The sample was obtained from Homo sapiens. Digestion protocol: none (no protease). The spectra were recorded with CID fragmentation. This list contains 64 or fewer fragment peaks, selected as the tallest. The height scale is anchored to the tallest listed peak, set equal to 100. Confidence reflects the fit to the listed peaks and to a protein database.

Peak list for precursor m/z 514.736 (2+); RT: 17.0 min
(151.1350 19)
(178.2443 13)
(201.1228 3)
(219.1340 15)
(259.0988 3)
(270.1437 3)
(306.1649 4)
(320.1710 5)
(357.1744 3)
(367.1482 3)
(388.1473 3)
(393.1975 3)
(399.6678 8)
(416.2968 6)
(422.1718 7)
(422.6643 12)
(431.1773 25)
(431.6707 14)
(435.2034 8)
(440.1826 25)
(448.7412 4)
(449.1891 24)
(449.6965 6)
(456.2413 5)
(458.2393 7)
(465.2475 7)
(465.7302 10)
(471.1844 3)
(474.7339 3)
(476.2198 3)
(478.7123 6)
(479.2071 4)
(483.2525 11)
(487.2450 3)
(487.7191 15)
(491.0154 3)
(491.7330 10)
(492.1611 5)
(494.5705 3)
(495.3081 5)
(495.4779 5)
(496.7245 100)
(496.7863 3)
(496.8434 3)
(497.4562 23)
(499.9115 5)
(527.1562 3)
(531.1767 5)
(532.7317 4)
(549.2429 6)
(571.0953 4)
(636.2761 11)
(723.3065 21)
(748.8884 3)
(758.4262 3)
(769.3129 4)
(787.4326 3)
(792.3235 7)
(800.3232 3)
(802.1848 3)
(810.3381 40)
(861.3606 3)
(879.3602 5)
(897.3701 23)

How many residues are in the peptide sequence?
Residues: 9.

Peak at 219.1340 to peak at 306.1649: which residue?
gap=87.0309; residue=serine (S); residue mass=87.0320

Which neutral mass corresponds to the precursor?
(m/z − 1.00728) × 2 = 1027.457 Da.

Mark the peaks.
219.13 → y2+
306.16 → y3+
393.20 → y4+
320.17 → b2+
549.24 → b4+
636.28 → b5+
723.31 → b6+
810.34 → b7+
897.37 → b8+
449.19 → b8++
201.12 → y2-H2O+
792.32 → b7-H2O+
879.36 → b8-H2O+
440.18 → b8-H2O++

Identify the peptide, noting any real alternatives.
1. YRNDSSSSL 0.99

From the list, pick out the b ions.
b2, b4, b5, b6, b7 and b8.

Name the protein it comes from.
RNA-binding E3 ubiquitin-protein ligase MEX3C (MEX3C, Q5U5Q3), residues 442 to 450; number of other genes with the same peptide: 1.

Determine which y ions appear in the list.
y2, y3 and y4.

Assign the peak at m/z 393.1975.
The annotation at m/z 393.1975 is y4+, which stands for the last 4 residues (SSSL), charge 1+.